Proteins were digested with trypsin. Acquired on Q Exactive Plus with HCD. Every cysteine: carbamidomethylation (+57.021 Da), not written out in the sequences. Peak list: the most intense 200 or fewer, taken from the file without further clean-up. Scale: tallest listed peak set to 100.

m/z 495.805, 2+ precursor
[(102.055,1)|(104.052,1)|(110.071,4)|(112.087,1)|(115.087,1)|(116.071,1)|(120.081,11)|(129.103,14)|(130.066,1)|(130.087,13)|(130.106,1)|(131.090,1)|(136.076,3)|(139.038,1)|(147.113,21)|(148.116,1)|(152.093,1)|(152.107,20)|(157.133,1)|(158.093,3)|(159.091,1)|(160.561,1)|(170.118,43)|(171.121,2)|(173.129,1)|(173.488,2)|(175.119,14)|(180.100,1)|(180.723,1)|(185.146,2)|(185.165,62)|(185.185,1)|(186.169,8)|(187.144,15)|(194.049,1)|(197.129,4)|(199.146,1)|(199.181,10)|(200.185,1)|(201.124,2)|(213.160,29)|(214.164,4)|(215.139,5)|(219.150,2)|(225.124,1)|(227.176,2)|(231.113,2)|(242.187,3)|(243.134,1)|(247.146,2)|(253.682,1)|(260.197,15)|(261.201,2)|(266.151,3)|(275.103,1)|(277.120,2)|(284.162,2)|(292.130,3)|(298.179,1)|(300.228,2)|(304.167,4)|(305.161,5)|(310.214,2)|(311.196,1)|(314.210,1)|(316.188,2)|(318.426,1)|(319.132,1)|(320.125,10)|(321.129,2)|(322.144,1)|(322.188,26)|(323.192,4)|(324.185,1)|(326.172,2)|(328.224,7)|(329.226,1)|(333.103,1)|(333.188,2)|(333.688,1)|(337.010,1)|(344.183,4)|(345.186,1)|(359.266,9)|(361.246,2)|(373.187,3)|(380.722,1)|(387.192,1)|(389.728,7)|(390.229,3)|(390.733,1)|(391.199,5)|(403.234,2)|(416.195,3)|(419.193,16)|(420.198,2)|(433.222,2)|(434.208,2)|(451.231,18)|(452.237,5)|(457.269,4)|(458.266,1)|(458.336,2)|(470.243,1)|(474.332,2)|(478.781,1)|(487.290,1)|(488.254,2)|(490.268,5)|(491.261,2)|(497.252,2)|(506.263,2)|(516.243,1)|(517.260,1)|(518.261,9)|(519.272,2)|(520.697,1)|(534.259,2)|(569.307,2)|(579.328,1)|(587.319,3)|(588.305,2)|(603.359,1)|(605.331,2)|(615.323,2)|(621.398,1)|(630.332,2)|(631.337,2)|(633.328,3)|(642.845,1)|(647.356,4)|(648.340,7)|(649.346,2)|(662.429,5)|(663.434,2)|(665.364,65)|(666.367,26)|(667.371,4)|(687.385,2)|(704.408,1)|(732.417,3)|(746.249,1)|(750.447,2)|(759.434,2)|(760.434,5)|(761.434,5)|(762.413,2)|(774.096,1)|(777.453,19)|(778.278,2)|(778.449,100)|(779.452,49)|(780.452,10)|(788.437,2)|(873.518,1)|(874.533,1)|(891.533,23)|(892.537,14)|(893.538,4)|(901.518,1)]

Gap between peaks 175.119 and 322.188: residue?
Delta = 147.069; match: phenylalanine (F) (residue mass 147.068).

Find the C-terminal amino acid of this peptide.
The residue is arginine (R).

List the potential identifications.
{"VLIK(hib)EFR": "fairly confident, 90%"}

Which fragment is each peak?
175.12 -> y1; 322.19 -> y2; 451.23 -> y3; 665.36 -> y4; 333.19 -> y4^2; 778.45 -> y5; 389.73 -> y5^2; 891.53 -> y6; 213.16 -> b2; 158.09 -> y1-NH3; 305.16 -> y2-NH3; 433.22 -> y3-H2O; 434.21 -> y3-NH3; 647.36 -> y4-H2O; 648.34 -> y4-NH3; 760.43 -> y5-H2O; 380.72 -> y5-H2O^2; 873.52 -> y6-H2O; 185.17 -> a2; 487.29 -> prec-NH3^2; 199.18 -> internal LI-CO; 227.18 -> internal LI; 277.12 -> internal EF; 300.23 -> internal IK(hib)-CO; 316.19 -> internal K(hib)E-CO; 326.17 -> internal K(hib)E-H2O; 328.22 -> internal IK(hib); 344.18 -> internal K(hib)E; 457.27 -> internal IK(hib)E; 102.06 -> immonium E; 112.09 -> immonium R-NH3; 120.08 -> immonium F; 186.17 -> a2 13C; 200.19 -> internal LI-CO 13C; 214.16 -> b2 13C; 323.19 -> y2 13C; 329.23 -> internal IK(hib) 13C; 333.69 -> y4^2 13C; 345.19 -> internal K(hib)E 13C; 390.23 -> y5^2 13C; 390.73 -> y5^2 13C2; 452.24 -> y3 13C; 649.35 -> y4-NH3 13C; 666.37 -> y4 13C; 667.37 -> y4 13C2; 761.43 -> y5-H2O 13C; 779.45 -> y5 13C; 780.45 -> y5 13C2; 892.54 -> y6 13C; 893.54 -> y6 13C2